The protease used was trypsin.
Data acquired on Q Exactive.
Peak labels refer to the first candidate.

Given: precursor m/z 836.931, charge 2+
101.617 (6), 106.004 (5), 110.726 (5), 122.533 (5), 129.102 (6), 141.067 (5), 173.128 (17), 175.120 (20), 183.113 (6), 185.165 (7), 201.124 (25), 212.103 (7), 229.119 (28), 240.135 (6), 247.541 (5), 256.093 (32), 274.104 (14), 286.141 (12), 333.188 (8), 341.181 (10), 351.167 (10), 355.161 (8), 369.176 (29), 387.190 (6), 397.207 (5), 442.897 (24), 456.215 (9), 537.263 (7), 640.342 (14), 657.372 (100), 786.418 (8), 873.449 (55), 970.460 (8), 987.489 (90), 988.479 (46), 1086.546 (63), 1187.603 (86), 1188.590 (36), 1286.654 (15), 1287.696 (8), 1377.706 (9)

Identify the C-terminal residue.
Arginine (R).

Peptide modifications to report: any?
The answer is yes: deamidation on N2.

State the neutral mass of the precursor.
M = (m/z − 1.00728) × 2 = 1671.847 Da.

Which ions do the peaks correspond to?
175.12 = y1, 201.12 = a2, 212.10 = PN internal, 229.12 = b2, 256.09 = N(+0.98)GT-H2O internal, 274.10 = N(+0.98)GT internal, 286.14 = b3, 333.19 = y3, 369.18 = b4-H2O, 387.19 = b4, 640.34 = y6-NH3, 657.37 = y6, 786.42 = y7, 873.45 = y8, 970.46 = y9-NH3, 987.49 = y9, 1086.55 = y10, 1187.60 = y11, 1286.65 = y12

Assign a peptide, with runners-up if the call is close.
LN(+0.98)GTVTVNSEPNLGTR
Posterior probability: 98%

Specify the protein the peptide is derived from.
Chemotaxis protein CheA (cheA, A0A0B7GWL2, Treponema phagedenis), residues 614 to 629.

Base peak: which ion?
The signal at m/z 657.372 is annotated y6: the last 6 residues (PNLGTR), charge 1+.